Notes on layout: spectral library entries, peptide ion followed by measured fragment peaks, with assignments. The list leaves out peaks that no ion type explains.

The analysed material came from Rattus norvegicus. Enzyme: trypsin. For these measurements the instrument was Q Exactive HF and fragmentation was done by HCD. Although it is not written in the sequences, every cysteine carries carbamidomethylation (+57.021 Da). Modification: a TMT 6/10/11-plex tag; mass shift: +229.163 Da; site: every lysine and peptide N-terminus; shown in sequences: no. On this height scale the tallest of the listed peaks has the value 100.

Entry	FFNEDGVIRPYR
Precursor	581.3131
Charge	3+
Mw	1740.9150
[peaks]
picco 1038.512 int. 5 b7
picco 939.441 int. 19 b6
picco 882.421 int. 40 b5
picco 860.511 int. 4 y7
picco 843.491 int. 9 y7-NH3
picco 784.403 int. 8 b11++
picco 767.387 int. 13 b4
picco 739.400 int. 5 a4
picco 704.418 int. 5 y5
picco 687.396 int. 31 y5-NH3
picco 683.349 int. 5 y11++
picco 638.356 int. 17 b3
picco 574.316 int. 14 y4-NH3
picco 524.309 int. 12 b2
picco 488.274 int. 11 y8++
picco 435.236 int. 24 y3
picco 430.760 int. 100 y7++
picco 418.209 int. 6 y3-NH3
picco 377.237 int. 19 b1
picco 349.245 int. 9 a1
picco 344.203 int. 5 y5-NH3++
picco 230.170 int. 44 whole tag
picco 175.119 int. 41 y1
picco 158.092 int. 5 y1-NH3
picco 136.076 int. 18 imm Y
picco 120.081 int. 29 imm F
picco 112.087 int. 8 imm R-NH3
picco 102.055 int. 8 imm E
$$$$
ID confidence: secure, 99%

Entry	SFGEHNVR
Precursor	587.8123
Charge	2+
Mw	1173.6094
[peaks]
picco 901.448 int. 21 b6
picco 858.422 int. 13 y7
picco 787.400 int. 16 b5
picco 711.354 int. 13 y6
picco 650.338 int. 49 b4
picco 622.343 int. 15 a4
picco 579.297 int. 44 parent-NH3++
picco 578.806 int. 27 parent-H2O++
picco 525.294 int. 37 y4
picco 521.291 int. 10 b3
picco 500.755 int. 10 b7++
picco 464.276 int. 12 b2
picco 451.224 int. 27 b6++
picco 394.200 int. 24 b5++
picco 371.204 int. 11 y3-NH3
picco 317.203 int. 16 b1
picco 274.187 int. 9 y2
picco 230.170 int. 67 whole tag
picco 175.119 int. 100 y1
picco 158.092 int. 11 y1-NH3
picco 112.087 int. 15 imm R-NH3
picco 110.072 int. 47 imm H
$$$$
ID confidence: secure, 99%

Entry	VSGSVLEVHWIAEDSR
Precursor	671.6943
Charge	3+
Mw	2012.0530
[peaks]
picco 1241.589 int. 5 y10
picco 1112.570 int. 5 y9
picco 1013.475 int. 17 y8
picco 1000.592 int. 39 b8
picco 901.521 int. 55 b7
picco 876.424 int. 62 y7
picco 772.475 int. 21 b6
picco 718.911 int. 5 b11++
picco 690.340 int. 37 y6
picco 662.358 int. 12 b10++
picco 659.396 int. 34 b5
picco 577.262 int. 21 y5
picco 569.330 int. 21 b9++
picco 560.327 int. 17 b4
picco 560.238 int. 5 y5-NH3
picco 507.238 int. 13 y8++
picco 398.261 int. 12 b2-H2O
picco 377.179 int. 5 y3
picco 329.240 int. 8 b1
picco 324.147 int. 7 internal HW
picco 301.245 int. 4 a1
picco 296.153 int. 7 internal HW-CO
picco 262.151 int. 77 y2
picco 243.135 int. 5 internal LE
picco 237.135 int. 6 internal VH
picco 230.171 int. 32 whole tag
picco 175.119 int. 12 y1
picco 159.092 int. 4 imm W
picco 110.072 int. 100 imm H
picco 102.056 int. 10 imm E
$$$$
ID confidence: secure, 99%